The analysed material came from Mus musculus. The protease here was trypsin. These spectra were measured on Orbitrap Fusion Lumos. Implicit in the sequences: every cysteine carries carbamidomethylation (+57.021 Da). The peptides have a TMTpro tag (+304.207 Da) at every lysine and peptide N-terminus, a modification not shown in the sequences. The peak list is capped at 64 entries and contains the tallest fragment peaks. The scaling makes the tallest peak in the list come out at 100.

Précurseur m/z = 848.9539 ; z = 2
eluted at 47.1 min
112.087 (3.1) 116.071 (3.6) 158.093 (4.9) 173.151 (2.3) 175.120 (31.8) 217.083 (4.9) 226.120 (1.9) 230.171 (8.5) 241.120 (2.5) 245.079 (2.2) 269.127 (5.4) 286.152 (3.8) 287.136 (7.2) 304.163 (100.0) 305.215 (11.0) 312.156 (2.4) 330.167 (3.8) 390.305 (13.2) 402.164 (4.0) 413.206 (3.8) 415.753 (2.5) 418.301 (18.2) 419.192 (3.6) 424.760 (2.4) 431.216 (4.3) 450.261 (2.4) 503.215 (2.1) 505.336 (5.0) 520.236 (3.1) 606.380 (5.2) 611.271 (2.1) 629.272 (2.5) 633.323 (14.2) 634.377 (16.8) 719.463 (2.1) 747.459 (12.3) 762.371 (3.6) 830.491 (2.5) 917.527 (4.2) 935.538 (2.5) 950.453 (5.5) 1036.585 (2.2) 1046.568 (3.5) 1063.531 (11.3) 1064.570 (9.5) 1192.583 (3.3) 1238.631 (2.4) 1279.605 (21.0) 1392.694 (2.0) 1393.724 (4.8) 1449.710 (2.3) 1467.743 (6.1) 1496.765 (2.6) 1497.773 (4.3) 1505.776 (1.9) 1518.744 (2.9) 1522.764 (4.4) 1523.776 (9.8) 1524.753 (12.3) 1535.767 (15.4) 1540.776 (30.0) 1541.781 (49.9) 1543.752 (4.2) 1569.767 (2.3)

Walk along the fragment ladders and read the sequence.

Precursor record: m/z 848.9539 | charge 2+ | neutral mass 1695.893 Da.

Reading the y ions from the C-terminus, with water plus a proton (19.018) as the start:
y1 175.120: +156.102 = R
y2 304.163: +129.043 = E
y3 419.192: +115.029 = D
y4 520.236: +101.044 = T
y5 633.323: +113.087 = L/I
y6 762.371: +129.048 = E
y8 950.453: +188.082 = a gap that may be S + T (this step gives no order)
y9 1063.531: +113.078 = L/I
y10 1192.583: +129.052 = E
y11 1279.605: +87.022 = S
Delta (MH+ - last y): 417.30 = L/I with the terminal +304.21

Here is the b series, read from the N-terminus and starting from a proton (1.007):
b1 418.301: +417.294 = L/I with the terminal +304.21
b2 505.336: +87.035 = S
b3 634.377: +129.041 = E
b4 747.459: +113.082 = L/I
b6 935.538: +188.079 = a gap that may be G + M, or S + T (this step gives no order)
b7 1064.570: +129.032 = E
b? 1393.724: +329.154 = a stretch of undetermined residues
b? 1522.764: +129.040 = E
The gap from the last b ion to the whole peptide (MH+, less water) is 156.13, which corresponds to R

Partial sequence: LSEL(188.079 Da)ELTDER. Any L could be I.

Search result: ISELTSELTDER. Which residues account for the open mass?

- TS: calculated 188.080, observed 188.079
Calculated mass 1695.885 Da; observed 1695.893 Da.

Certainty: 99%
Marked peaks:
| m/z | ion |
|---|---|
| 112.087 | R-17 immonium |
| 158.093 | y1-17 |
| 175.120 | y1 |
| 217.083 | internal SE |
| 245.079 | internal DE |
| 286.152 | y2-18 |
| 287.136 | y2-17 |
| 304.163 | y2 |
| 305.215 | tag ion |
| 312.156 | internal SEL-18 |
| 330.167 | internal SEL |
| 390.305 | a1 |
| 402.164 | y3-17 |
| 418.301 | b1 |
| 419.192 | y3 |
| 431.216 | internal SELT |
| 503.215 | y4-17 |
| 505.336 | b2 |
| 520.236 | y4 |
| 606.380 | a3 |
| 633.323 | y5 |
| 634.377 | b3 |
| 719.463 | a4 |
| 747.459 | b4 |
| 762.371 | y6 |
| 830.491 | b5-18 |
| 917.527 | b6-18 |
| 935.538 | b6 |
| 950.453 | y8 |
| 1036.585 | a7 |
| 1046.568 | b7-18 |
| 1063.531 | y9 |
| 1064.570 | b7 |
| 1192.583 | y10 |
| 1279.605 | y11 |
| 1393.724 | b10 |
| 1522.764 | b11 |